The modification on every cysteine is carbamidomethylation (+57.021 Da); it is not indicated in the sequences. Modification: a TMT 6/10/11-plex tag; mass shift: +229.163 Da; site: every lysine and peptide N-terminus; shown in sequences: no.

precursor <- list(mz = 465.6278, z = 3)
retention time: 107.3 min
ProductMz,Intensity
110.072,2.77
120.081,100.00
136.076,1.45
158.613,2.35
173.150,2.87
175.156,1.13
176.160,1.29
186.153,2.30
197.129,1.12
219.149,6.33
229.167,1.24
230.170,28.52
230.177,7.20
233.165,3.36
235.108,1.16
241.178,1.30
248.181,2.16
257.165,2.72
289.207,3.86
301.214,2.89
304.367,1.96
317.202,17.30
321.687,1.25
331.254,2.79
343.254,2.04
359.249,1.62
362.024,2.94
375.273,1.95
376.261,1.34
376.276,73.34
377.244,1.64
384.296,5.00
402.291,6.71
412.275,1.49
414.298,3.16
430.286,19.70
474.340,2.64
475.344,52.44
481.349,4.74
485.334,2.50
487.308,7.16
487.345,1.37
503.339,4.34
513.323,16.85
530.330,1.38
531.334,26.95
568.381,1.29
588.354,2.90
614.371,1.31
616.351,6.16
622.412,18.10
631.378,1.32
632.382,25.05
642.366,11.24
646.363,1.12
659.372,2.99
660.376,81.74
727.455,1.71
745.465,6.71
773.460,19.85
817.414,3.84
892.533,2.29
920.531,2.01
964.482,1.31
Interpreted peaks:
120.081 → imm(F)
230.170 → cleaved tag
289.207 → a1
317.202 → b1
359.249 → y1-NH3
376.276 → y1
402.291 → a2
412.275 → b2-H2O
430.286 → b2
475.344 → y2
503.339 → a3
513.323 → b3-H2O
531.334 → b3
622.412 → y3
632.382 → a4
642.366 → b4-H2O
660.376 → b4
745.465 → a5
773.460 → b5
892.533 → a6
920.531 → b6
Possible sequences: {"SLTELFVK": "firm"}
Error: +2.1 ppm | Explained intensity: 82% | Backbone bonds with an ion: 7 of 7 | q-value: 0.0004 | From protein: CCA tRNA nucleotidyltransferase 1, mitochondrial (TRNT1, Q96Q11) | Location: 47-54 | Species: Homo sapiens | Observed mass: 1393.862 Da | Order not fixed by the main ion series: none

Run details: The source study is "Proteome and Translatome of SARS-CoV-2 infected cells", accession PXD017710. Sample from Homo sapiens. Experimental condition: run type: fraction series; material: cells; fraction: 7. Protease: trypsin. The instrument was Q Exactive HF, and the fragmentation method was HCD.